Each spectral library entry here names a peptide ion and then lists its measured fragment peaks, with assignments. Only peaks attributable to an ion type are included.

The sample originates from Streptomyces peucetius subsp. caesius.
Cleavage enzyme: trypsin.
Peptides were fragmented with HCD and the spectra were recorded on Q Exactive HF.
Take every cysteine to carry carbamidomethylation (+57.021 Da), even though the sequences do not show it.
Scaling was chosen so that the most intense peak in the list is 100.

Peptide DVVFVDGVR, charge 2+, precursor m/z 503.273
```text
mz=72.0815 int=70 [Imm-V]
mz=88.0401 int=5 [a1+]
mz=112.0873 int=8 [Imm-R-NH3]
mz=120.0811 int=41 [Imm-F]
mz=158.0925 int=8 [y1-NH3+]
mz=175.1192 int=47 [y1+]
mz=187.1078 int=100 [a2+]
mz=215.1029 int=62 [b2+]
mz=219.1496 int=20 [internal VF-CO]
mz=247.1438 int=8 [internal VF]
mz=314.1712 int=14 [b3+]
mz=331.2090 int=41 [y3+]
mz=429.2111 int=6 [y4-NH3+]
mz=446.2357 int=31 [y4+]
mz=545.3048 int=35 [y5+]
mz=692.3737 int=30 [y6+]
mz=791.4405 int=15 [y7+]
```
Estimated confidence: 99%

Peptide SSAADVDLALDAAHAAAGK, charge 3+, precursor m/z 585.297
```text
mz=129.1026 int=83 [y1-H2O+]
mz=147.0760 int=58 [a2+]
mz=157.0609 int=77 [b2-H2O+]
mz=175.0714 int=37 [b2+]
mz=187.1075 int=48 [y2-NH3+]
mz=204.1342 int=32 [y2+]
mz=228.0979 int=100 [b3-H2O+]
mz=246.1087 int=24 [b3+]
mz=258.1081 int=34 [internal AAD]
mz=258.1447 int=24 [y3-NH3+]
mz=275.1715 int=20 [y3+]
mz=300.1545 int=52 [internal DLA]
mz=330.1302 int=43 [internal DVD]
mz=346.2086 int=21 [y4+]
mz=554.3039 int=30 [y6+]
mz=625.3435 int=19 [y7+]
mz=696.3785 int=31 [y8+]
mz=811.4057 int=78 [y9+]
mz=924.4866 int=72 [y10+]
mz=995.5240 int=85 [y11+]
```
Estimated confidence: 99%

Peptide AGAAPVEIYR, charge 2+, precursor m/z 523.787
```text
mz=84.0450 int=6 [Imm-E-H2O]
mz=86.0970 int=25 [Imm-L/I]
mz=101.0713 int=6 [a2+]
mz=102.0552 int=4 [Imm-E]
mz=115.0872 int=4 [internal AA-CO]
mz=129.0661 int=28 [b2+]
mz=136.0759 int=10 [Imm-Y]
mz=141.1019 int=5 [internal AP-CO]
mz=143.0816 int=4 [internal AA]
mz=169.0975 int=5 [internal AP]
mz=169.1335 int=21 [internal PV-CO]
mz=172.1077 int=3 [a3+]
mz=175.1194 int=19 [y1+]
mz=197.1288 int=10 [internal PV]
mz=200.1031 int=91 [b3+]
mz=243.1464 int=18 [a4+]
mz=271.1406 int=9 [b4+]
mz=297.1554 int=3 [internal GAAP]
mz=321.1574 int=4 [y2-NH3+]
mz=326.1714 int=8 [internal PVE]
mz=338.1819 int=5 [y2+]
mz=388.7194 int=26 [y6++]
mz=451.2684 int=10 [y3+]
mz=562.3007 int=3 [y4-H2O+]
mz=580.3085 int=28 [y4+]
mz=679.3790 int=17 [y5+]
mz=776.4301 int=100 [y6+]
mz=847.4688 int=6 [y7+]
```
Estimated confidence: 99%